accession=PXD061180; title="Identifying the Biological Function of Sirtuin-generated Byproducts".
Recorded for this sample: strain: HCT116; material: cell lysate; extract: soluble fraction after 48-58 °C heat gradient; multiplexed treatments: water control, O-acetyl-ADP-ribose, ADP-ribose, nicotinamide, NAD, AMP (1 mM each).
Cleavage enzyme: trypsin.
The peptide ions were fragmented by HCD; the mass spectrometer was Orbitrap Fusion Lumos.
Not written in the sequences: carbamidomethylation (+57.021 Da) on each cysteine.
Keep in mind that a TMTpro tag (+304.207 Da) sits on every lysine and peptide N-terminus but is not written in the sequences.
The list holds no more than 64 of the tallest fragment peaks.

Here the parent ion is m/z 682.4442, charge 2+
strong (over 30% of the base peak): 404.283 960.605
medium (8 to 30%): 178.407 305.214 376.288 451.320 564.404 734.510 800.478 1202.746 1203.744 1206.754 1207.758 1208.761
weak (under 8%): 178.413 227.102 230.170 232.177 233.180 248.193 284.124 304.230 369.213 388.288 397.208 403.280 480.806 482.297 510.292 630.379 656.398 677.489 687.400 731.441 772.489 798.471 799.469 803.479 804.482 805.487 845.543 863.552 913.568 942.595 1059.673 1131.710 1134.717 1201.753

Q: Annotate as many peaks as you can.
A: 451.320 is y1, 564.404 is y2, 677.489 is y3, 734.510 is y4, 863.552 is y5, 960.605 is y6, 480.806 is y6++, 404.283 is b1, 630.379 is b3, 687.400 is b4, 800.478 is b5, 913.568 is b6, 845.543 is y5-H2O, 942.595 is y6-H2O, 376.288 is a1, 772.489 is a5, 227.102 is int PE, 284.124 is int PEG, 397.208 is int PEGL, 510.292 is int PEGLL, 305.214 is whole tag

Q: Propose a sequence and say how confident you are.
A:
  VPEGLLK (prob. 99%)

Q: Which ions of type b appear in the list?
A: b1, b3, b4, b5 and b6.

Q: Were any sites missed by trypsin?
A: The peptide contains none.

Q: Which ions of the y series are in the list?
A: y1, y2, y3, y4, y5 and y6.

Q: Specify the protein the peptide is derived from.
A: Threonylcarbamoyl-AMP synthase (YRDC, Q86U90), residues 136 to 142.